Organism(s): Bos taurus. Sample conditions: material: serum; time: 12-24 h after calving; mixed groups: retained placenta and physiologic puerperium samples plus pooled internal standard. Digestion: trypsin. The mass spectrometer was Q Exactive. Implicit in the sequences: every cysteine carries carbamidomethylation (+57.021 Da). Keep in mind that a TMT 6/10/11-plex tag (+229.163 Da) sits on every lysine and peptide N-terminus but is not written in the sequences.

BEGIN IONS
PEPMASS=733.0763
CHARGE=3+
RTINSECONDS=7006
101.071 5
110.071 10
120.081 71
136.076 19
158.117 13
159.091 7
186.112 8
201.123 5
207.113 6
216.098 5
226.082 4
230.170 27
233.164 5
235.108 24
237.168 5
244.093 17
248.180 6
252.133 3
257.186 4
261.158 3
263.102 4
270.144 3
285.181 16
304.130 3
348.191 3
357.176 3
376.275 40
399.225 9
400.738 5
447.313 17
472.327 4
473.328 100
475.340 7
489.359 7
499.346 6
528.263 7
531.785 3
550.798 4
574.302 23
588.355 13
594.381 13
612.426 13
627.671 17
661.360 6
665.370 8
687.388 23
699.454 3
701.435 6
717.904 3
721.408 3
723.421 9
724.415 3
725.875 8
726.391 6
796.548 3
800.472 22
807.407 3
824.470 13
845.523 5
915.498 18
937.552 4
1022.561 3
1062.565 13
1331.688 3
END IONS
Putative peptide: AGTDLLN[Deamidated]FLSSFIDPK
Confidence: almost certain
Formula: C96[13C]8H163N19[15N]2O30
Calculated monoisotopic mass: 2196.2084 Da
Error: -0.6 ppm
Matched intensity: 56%
Bonds covered: 9 of 15
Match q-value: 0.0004
From protein: Apolipoprotein A-II (APOA2, P81644)
Species: Bos taurus
Measured neutral mass: 2196.207 Da
Order taken from the database: A1-D4, L9-F12
Peak identities: Imm-F (120.081); internal LS (201.123); internal SF-CO (207.113); cleaved tag (230.170); internal FL-CO (233.164); internal SF (235.108); y2++ (237.168); internal FL (261.158); internal N[Deamidated]F (263.102); internal FLS (348.191); y1 (376.275); y2 (473.328); b4 (574.302); y3 (588.355); b5 (687.388); y4 (701.435); b6 (800.472); b7 (915.498); b8 (1062.565)